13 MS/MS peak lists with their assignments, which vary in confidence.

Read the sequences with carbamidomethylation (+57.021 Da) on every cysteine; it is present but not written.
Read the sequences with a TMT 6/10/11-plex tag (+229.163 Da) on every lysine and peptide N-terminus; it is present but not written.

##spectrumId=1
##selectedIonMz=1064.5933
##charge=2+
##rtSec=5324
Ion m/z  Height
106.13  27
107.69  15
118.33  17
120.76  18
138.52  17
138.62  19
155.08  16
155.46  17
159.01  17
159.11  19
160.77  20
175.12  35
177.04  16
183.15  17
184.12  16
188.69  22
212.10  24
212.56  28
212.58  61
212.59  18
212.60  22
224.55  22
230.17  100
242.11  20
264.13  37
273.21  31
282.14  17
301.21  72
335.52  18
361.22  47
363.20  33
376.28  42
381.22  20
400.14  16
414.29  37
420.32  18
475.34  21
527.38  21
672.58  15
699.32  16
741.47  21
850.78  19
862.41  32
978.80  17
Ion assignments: no ion series assigned
Candidate: no confident match

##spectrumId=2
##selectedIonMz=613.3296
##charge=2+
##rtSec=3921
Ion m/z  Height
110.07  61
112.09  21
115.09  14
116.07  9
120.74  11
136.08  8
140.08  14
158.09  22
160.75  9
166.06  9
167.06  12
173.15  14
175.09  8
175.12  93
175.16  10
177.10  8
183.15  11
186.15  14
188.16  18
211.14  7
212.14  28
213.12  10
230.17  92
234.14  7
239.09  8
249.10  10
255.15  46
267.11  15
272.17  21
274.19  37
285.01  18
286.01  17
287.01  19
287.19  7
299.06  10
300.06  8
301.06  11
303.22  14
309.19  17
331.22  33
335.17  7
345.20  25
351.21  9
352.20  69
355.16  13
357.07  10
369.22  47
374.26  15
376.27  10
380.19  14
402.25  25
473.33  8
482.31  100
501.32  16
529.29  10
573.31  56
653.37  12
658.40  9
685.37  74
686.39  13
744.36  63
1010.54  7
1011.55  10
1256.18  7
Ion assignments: no ion series assigned
Candidate: no confident match

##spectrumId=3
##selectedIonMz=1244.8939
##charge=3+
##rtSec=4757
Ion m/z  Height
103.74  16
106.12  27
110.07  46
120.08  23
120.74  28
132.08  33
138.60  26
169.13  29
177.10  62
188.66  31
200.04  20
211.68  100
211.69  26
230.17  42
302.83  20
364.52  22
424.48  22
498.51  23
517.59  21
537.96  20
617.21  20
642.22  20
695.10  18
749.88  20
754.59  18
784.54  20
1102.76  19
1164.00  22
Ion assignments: no ion series assigned
Candidate: not identified

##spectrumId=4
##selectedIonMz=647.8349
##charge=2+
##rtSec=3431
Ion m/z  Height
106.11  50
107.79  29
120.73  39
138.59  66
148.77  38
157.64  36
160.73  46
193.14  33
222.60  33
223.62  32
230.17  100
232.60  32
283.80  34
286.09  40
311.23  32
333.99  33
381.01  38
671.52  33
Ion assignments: no ion series assigned
Candidate: no peptide assigned

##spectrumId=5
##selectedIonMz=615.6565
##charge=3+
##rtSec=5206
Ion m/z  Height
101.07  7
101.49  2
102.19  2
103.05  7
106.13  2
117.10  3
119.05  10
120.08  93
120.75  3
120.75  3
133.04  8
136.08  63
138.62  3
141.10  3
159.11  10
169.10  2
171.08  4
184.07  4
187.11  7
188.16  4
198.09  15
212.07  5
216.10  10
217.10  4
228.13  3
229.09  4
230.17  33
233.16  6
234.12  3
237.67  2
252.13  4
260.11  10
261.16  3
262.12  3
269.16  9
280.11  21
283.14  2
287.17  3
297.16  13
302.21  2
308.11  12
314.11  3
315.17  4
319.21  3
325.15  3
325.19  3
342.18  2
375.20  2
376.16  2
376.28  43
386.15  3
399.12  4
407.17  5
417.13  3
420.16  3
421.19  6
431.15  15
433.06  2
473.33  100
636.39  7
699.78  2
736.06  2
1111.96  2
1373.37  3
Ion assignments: no ion series assigned
Candidate: unassigned

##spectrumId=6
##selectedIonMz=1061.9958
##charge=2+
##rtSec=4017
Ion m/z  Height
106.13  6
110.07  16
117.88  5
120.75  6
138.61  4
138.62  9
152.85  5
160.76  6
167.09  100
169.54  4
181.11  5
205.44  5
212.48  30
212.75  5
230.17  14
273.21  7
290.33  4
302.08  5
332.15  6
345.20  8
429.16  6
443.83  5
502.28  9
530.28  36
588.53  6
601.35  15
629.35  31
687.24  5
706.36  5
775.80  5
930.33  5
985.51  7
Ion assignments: no ion series assigned
Candidate: no reliable match

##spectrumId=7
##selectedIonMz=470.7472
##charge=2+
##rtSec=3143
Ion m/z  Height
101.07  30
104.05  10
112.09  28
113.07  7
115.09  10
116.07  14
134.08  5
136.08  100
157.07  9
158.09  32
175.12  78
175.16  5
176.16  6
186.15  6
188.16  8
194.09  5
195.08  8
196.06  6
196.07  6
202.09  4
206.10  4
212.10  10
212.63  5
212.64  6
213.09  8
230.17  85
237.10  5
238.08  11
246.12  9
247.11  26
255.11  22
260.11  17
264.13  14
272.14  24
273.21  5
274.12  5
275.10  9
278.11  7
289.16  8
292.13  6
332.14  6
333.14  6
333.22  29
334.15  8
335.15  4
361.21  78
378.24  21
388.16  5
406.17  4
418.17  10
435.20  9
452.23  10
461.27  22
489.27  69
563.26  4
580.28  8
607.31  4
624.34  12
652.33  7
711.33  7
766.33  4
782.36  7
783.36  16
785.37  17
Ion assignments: no ion series assigned
Candidate: unassigned

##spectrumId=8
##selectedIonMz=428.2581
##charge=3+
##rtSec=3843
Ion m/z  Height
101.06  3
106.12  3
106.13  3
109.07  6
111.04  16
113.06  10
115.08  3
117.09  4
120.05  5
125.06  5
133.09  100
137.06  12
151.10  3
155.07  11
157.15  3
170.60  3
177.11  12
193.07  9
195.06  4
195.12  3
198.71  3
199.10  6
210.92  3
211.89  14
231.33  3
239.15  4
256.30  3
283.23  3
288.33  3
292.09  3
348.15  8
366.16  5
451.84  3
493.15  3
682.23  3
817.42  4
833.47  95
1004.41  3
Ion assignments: no ion series assigned
Candidate: unknown

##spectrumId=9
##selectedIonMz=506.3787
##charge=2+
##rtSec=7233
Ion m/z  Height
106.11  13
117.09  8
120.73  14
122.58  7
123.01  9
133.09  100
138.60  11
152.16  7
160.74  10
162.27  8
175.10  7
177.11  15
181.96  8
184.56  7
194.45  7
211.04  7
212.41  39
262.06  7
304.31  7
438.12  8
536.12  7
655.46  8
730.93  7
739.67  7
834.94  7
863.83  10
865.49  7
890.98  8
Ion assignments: no ion series assigned
Candidate: unidentified

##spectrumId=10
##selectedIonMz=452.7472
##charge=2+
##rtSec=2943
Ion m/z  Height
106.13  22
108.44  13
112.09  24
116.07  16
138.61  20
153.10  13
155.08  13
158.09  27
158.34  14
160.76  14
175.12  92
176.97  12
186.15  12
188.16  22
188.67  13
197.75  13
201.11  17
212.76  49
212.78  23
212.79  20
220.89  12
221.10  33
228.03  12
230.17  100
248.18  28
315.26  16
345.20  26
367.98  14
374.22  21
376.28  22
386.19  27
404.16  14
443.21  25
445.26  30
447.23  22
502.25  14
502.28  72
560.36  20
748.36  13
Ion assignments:
- 112.09: R-NH3 immonium
- 158.09: y1-NH3
- 175.12: y1
- 230.17: intact tag
- 374.22: b2
- 386.19: y3-NH3
- 443.21: y4-NH3
- 445.26: b3
- 502.28: b4
Candidate: GSAGPMR
ID confidence: unlikely, 35%

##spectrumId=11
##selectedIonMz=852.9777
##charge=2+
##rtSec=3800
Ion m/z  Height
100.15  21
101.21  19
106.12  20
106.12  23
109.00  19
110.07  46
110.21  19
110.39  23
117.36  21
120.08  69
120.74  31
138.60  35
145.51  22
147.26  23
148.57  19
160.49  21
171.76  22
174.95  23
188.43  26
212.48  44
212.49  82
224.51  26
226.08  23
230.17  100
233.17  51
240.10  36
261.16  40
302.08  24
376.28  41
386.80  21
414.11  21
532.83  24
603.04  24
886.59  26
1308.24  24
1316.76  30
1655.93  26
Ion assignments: no ion series assigned
Candidate: not identified

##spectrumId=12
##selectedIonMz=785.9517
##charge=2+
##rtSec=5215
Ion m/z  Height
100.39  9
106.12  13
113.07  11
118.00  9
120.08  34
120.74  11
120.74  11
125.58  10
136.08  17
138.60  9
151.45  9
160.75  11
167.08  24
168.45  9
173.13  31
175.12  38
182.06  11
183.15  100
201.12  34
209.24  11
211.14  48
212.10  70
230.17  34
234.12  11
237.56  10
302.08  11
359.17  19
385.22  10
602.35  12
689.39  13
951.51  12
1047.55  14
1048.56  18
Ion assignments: no ion series assigned
Candidate: unknown

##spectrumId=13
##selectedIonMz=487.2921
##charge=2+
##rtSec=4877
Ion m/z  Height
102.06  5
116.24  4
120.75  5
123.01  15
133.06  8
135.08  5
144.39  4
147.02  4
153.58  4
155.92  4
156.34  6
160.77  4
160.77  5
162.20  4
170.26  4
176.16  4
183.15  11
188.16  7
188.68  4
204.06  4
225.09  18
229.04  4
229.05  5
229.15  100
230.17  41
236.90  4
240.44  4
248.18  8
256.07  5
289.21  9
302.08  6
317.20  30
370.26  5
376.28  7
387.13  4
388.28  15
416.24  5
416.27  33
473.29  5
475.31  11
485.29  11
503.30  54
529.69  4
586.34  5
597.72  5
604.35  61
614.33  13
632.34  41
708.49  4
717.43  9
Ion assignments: no ion series assigned
Candidate: no confident match

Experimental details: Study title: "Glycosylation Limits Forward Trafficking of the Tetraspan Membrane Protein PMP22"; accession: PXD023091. Sample: Homo sapiens. HEK293 cells transfected with myc-PMP22 variants; anti-myc co-IP from CHAPS lysates, chloroform/methanol precipitation, trypsin digestion, TMT 6-plex labelling; MudPIT LC-MS/MS on Q Exactive HF or Exploris 480, DDA HCD. Conditions of this sample: strain: HEK293; material: cell lysate; treatment: anti-myc co-immunoprecipitation (PMP22 bait); extract: anti-myc immunoprecipitate; method: TMT 6-plex, MudPIT LC-MS/MS. Proteins were proteolysed with trypsin. Peptides were fragmented with HCD.